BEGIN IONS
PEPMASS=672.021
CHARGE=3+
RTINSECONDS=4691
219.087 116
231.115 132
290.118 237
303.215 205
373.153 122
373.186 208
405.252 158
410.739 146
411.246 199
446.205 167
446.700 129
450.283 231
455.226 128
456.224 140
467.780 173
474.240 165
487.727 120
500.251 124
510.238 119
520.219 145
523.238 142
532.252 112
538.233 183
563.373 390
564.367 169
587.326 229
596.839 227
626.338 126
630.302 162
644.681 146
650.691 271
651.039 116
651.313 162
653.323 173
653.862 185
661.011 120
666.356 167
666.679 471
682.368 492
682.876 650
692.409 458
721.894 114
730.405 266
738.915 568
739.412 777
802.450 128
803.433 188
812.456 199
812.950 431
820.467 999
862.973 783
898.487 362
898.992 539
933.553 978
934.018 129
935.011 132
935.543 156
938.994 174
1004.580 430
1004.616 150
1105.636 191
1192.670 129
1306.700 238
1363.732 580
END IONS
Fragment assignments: 303.215 (y2), 450.283 (y3), 563.373 (y4), 692.409 (y5), 820.467 (y6), 410.739 (y6^2), 933.553 (y7), 1004.580 (y8), 1105.636 (y9), 1192.670 (y10), 596.839 (y10^2), 1306.700 (y11), 653.862 (y11^2), 1363.732 (y12), 682.368 (y12^2), 738.915 (y13^2), 812.456 (y14^2), 862.973 (y15^2), 898.487 (y16^2), 290.118 (b3), 538.233 (b5), 651.313 (b6), 802.450 (y6-18), 803.433 (y6-17), 730.405 (y13-17^2), 373.153 (b4-18), 520.219 (b5-18), 510.238 (a5), 682.876 (y12^2 M+1), 739.412 (y13^2 M+1), 898.992 (y16^2 M+1)
Peptide: MSATFIGNSTAIQELFKR, 0.45 or M[Oxidation]AATFIGNSTAIQELFKR, 0.40
More than one sequence is compatible with the scan.
Neutral mass: 2013.041 Da

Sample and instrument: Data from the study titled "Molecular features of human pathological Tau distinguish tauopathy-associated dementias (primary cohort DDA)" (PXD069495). The sample was sourced from Homo sapiens. Sample conditions: material: cerebral cortex; clinical group: chronic traumatic encephalopathy; extract: sarkosyl-insoluble fraction. Enzymatic digestion was performed using trypsin. Spectrometer: timsTOF Pro.